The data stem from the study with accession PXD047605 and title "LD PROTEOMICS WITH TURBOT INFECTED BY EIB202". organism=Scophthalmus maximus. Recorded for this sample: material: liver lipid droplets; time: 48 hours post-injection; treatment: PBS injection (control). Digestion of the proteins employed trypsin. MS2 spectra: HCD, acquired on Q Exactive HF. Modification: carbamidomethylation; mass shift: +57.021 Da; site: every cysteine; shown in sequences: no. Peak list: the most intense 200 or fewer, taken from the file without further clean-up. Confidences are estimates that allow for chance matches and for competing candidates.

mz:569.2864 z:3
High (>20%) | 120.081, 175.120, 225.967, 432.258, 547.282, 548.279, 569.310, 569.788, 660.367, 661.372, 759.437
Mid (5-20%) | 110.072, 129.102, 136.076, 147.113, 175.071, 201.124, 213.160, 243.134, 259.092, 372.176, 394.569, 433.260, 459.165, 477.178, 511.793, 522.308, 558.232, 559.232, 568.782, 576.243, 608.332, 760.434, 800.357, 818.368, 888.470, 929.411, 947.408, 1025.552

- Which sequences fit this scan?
  SCQTVLEEVLDGVTR, secure, 99%

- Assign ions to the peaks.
  660.367 y6+, 547.282 y5+, 432.258 y4+, 661.372 y6+ iso1, 759.437 y7+, 175.120 y1+, 558.232 b5-H2O+, 947.408 b8+, 818.368 b7+, 576.243 b5+, 372.176 int. LEE, 888.470 y8+, 929.411 b8-H2O+, 201.124 int. TV, 259.092 int. EE, 433.260 y4+ iso1, 243.134 int. LE, 800.357 b7-H2O+, 213.160 int. VL, 477.178 b4+, 459.165 b4-H2O+, 760.434 y7+ iso1, 559.232 b5-H2O+ iso1

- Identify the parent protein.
  Glutamyl-tRNA(Gln) amidotransferase subunit A, mitochondrial (QRSL1, A0A6A4TE02), residues 1126 to 1140; it is shared, with other genes numbering 2.

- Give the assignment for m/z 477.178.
  Identity of m/z 477.178: b4+ - the first 4 residues (SCQT), charge 1+.